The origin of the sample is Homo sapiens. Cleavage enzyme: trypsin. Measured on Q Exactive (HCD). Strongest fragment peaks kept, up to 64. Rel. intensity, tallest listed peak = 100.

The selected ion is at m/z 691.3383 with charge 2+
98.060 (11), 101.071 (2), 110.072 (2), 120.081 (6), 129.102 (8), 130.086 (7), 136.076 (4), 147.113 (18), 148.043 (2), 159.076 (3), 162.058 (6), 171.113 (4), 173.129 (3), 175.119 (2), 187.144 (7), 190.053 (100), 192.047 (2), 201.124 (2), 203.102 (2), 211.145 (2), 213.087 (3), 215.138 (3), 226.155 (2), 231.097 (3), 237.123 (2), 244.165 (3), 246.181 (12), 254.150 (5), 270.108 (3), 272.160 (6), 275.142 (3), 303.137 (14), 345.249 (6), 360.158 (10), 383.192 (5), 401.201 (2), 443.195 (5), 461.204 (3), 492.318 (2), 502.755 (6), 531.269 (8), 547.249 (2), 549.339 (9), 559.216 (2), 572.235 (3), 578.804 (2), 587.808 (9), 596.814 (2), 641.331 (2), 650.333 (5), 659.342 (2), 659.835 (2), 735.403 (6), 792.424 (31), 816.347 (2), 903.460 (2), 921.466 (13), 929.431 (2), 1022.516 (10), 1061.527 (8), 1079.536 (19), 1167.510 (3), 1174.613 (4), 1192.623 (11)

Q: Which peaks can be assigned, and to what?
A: 147.11: y(1) +K; 246.18: y(2) +V; 345.25: y(3) +V; 492.32: y(4) +F; 549.34: y(5) +G; 735.40: y(7) +GE; 792.42: y(8) +G; 921.47: y(9) +E; 1022.52: y(10) +T; 1079.54: y(11) +G; 1192.62: y(12) +L; 596.81: y(12)^2+; 190.05: b(1) +[+42.0106]-M[+15.9949]; 303.14: b(2) +L; 360.16: b(3) +G; 461.20: b(4) +T; 129.10: y(1)-H2O; 130.09: y(1)-NH3; 903.46: y(9)-H2O; 502.76: y(10)-H2O^2+; 1061.53: y(11)-H2O; 531.27: y(11)-H2O^2+; 1174.61: y(12)-H2O; 587.81: y(12)-H2O^2+; 443.20: b(4)-H2O; 572.24: b(5)-H2O; 162.06: a(1); 275.14: a(2); 659.34: p-CH4SO^2+; 159.08: int(GT); 171.11: int(LG); 203.10: int(TE-CO); 213.09: int(TE-H2O); 231.10: int(TE); 254.15: int(LGT-H2O); 272.16: int(LGT); 401.20: int(LGTE); 120.08: imm(F)

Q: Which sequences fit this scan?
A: [+42.0106]-M[+15.9949]LGTEGGEGFVVK
Match probability: 99%

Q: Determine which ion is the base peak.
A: The identity of the m/z 190.053 peak is b(1): the first residue (M), charge 1+.

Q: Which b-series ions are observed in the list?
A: b1, b2, b3 and b4.